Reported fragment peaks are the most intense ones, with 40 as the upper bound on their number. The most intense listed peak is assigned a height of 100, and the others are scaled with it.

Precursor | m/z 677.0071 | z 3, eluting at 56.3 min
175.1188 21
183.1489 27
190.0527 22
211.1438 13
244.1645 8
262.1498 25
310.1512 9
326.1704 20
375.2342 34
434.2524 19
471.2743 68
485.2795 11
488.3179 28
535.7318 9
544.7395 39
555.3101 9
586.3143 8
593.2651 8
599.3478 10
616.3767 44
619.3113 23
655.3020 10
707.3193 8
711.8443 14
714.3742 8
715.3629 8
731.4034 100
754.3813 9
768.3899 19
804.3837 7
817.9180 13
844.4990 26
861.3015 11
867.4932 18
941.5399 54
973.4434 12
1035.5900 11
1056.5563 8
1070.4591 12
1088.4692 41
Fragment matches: y1 = 175.1188; b2-NH3 = 211.1438; y2 = 262.1498; internal DPL = 326.1704; y3 = 375.2342; y8^2 = 471.2743; y4 = 488.3179; b9-H2O^2 = 535.7318; b9^2 = 544.7395; b5 = 586.3143; b10^2 = 593.2651; y5-NH3 = 599.3478; y5 = 616.3767; b12^2 = 707.3193; y6-NH3 = 714.3742; b6 = 715.3629; y6 = 731.4034; y8 = 941.5399; b8 = 973.4434; y9 = 1056.5563; b9-H2O = 1070.4591; b9 = 1088.4692
Top candidate: VKKDDEEEDPLDQLISR
Confidence: very high, 99%
Lower-ranked matches: none in contention
Mods: none
Chemical formula: C85H141N23O34
Precursor error: -0.8 ppm
Matched intensity: 69%
Cleavages seen: 11 of 16
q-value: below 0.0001
Source protein: Cytochrome c oxidase assembly factor 4 homolog, mitochondrial (COA4, Q9NYJ1)
Residues: 15-31
Order not shown by the fragments: V1-D5

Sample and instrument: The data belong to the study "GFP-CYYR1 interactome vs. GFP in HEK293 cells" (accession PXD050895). The sample material stems from Homo sapiens. Sample conditions: strain: HEK293; material: cell lysate; extract: GFP-Trap affinity pull-down. Proteins were proteolysed with trypsin. Acquisition: HCD on Q Exactive HF-X.